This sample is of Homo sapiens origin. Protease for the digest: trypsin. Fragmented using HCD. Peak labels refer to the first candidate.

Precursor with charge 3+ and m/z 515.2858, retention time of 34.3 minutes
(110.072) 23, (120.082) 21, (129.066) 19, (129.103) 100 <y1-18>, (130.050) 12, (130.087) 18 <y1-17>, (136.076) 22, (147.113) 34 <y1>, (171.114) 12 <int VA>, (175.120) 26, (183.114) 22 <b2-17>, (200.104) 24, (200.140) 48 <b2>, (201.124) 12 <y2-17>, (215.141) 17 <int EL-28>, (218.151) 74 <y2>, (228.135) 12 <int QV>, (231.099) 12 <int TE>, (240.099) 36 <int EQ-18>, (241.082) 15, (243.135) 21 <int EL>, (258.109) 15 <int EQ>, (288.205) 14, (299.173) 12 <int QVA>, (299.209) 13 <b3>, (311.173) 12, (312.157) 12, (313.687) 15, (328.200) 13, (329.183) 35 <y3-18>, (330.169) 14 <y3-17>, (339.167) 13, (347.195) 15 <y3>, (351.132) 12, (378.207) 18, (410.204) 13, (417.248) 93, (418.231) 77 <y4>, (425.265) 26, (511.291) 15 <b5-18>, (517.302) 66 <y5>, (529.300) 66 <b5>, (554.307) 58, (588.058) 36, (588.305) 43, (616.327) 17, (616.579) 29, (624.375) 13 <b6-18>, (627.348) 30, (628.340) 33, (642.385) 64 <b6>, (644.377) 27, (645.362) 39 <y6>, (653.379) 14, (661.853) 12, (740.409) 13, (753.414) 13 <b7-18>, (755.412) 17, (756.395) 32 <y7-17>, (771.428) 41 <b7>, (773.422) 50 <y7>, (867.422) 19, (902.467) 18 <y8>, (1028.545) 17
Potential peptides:
1) AKVTELEQQVAQ[Deamidated]AK (firm)
Molecular formula: C66H114N18O24; Monoisotopic mass: 1542.8253 Da; Precursor mass error: +6.6 ppm; Explained intensity: 57%; Protein match: SH3 domain-binding protein 5-like (SH3BP5L, Q7L8J4); Stretches of unproven order: A1-K2, T4-E5